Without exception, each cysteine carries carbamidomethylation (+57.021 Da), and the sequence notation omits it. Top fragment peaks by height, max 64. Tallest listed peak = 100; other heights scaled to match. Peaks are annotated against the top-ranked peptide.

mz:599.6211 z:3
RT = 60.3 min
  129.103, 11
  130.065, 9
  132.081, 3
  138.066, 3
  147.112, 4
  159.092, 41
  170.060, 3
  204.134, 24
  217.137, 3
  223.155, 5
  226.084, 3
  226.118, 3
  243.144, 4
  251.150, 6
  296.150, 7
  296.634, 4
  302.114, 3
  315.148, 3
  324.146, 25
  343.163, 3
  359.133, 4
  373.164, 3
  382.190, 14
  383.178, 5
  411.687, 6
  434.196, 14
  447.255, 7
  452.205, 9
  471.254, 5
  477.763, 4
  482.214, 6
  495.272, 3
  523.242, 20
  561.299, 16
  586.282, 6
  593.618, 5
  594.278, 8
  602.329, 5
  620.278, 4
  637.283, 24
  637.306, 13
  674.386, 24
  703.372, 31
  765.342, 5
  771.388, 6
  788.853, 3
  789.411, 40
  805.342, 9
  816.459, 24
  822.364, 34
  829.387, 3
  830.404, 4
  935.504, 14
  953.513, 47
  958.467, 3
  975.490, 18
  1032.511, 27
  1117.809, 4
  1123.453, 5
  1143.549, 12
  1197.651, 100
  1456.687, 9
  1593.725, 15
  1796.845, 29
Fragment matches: 147.112: y1, 204.134: y2, 447.255: y4, 561.299: y5, 674.386: y6, 789.411: y7, 975.490: y8, 1032.511: y9, 830.404: y14(2+), 324.146: b2, 452.205: b3, 523.242: b4, 637.283: b5, 765.342: b6, 383.178: b6(2+), 822.364: b7, 411.687: b7(2+), 1593.725: b13, 129.103: y1-H2O, 958.467: y8-NH3, 1143.549: y10-NH3, 1456.687: y13-NH3, 434.196: b3-H2O, 805.342: b7-NH3, 788.853: b13-NH3(2+), 296.150: a2, 593.618: precursor-H2O(3+), 1796.845: precursor, 243.144: int. NK, 302.114: int. WD, 315.148: int. WQ, 343.163: int. DLN, 359.133: int. GWD, 471.254: int. DLNK, 159.092: immonium W
Leading candidate: HWQANQGWDLNKDGK (confidence 99%)
Elemental formula: C79H113N25O24 | Monoisotopic mass: 1795.8390 Da | Mass error: +1.4 ppm | Matched intensity: 58% | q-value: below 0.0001 | Measured neutral mass: 1795.841 Da
Probable second peptide in the scan: MLHLTVEQAR [z=2] - 382.190: b3, 495.272: b4, 602.329: y5, 703.372: y6, 816.459: y7, 953.513: y8

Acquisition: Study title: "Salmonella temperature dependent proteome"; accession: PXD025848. organism=Salmonella enterica subsp. enterica serovar Typhimurium str. 14028S. Late-log cells lysed in 9.3 M urea; DTT reduction, iodoacetamide alkylation, LysC/trypsin digestion; nano-LC on PepMap C18 (50 cm, 180 min gradient) with Q Exactive Plus, data-dependent MS/MS, label-free quantification. Recorded for this sample: strain: 14028s (NCTC 12023); genotype: wild type; material: whole cell lysate; treatment: growth temperature 20 °C; medium: LB medium. Enzyme used for proteolysis: trypsin.